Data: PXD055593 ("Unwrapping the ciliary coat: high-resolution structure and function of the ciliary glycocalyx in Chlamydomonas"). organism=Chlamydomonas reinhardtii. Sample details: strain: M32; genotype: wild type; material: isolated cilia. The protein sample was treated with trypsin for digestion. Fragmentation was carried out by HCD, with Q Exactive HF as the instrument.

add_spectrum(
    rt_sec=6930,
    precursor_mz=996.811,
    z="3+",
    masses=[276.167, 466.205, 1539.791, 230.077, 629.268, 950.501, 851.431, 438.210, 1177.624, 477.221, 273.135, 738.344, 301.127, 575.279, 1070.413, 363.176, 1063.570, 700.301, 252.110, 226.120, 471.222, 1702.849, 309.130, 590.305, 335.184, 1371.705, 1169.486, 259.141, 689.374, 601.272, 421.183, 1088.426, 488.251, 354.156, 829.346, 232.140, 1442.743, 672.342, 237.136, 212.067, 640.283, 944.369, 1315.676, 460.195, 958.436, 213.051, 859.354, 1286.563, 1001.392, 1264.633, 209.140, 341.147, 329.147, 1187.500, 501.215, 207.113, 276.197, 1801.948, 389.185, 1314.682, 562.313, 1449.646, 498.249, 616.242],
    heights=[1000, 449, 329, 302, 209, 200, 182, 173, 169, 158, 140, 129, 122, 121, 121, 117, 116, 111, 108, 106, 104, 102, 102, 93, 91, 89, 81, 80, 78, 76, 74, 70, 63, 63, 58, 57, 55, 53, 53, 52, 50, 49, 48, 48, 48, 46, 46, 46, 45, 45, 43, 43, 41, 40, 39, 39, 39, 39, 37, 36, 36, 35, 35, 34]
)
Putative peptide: DNVHYAEDGSVVYPAGHNIVLYSPDTR
Estimated confidence: 99%
Theoretical neutral mass: 2987.4050 Da; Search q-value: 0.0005; Species: Chlamydomonas reinhardtii; Precursor neutral mass: 2987.411 Da
Marked peaks: 209.140 is internal VH-CO, 212.067 is b2-H2O, 213.051 is b2-NH3, 226.120 is internal PAG, 230.077 is b2, 237.136 is internal VH, 252.110 is internal HN, 259.141 is y2-NH3, 273.135 is internal HY-CO, 276.167 is y2, 301.127 is internal HY, 309.130 is internal GHN, 329.147 is b3, 363.176 is internal PAGH, 389.185 is internal YPAG, 438.210 is a4, 466.205 is b4, 471.222 is y4-NH3, 477.221 is internal PAGHN, 488.251 is y4, 575.279 is y5, 590.305 is internal PAGHNI, 601.272 is a5, 629.268 is b5, 700.301 is b6, 738.344 is y6, 829.346 is b7, 851.431 is y7, 944.369 is b8, 950.501 is y8, 1001.392 is b9, 1063.570 is y9, 1070.413 is b10-H2O, 1088.426 is b10, 1169.486 is b11-H2O, 1177.624 is y10, 1187.500 is b11, 1286.563 is b12, 1314.682 is y11, 1315.676 is y11 M+1, 1371.705 is y12, 1442.743 is y13, 1449.646 is b13, 1539.791 is y14, 1702.849 is y15, 1801.948 is y16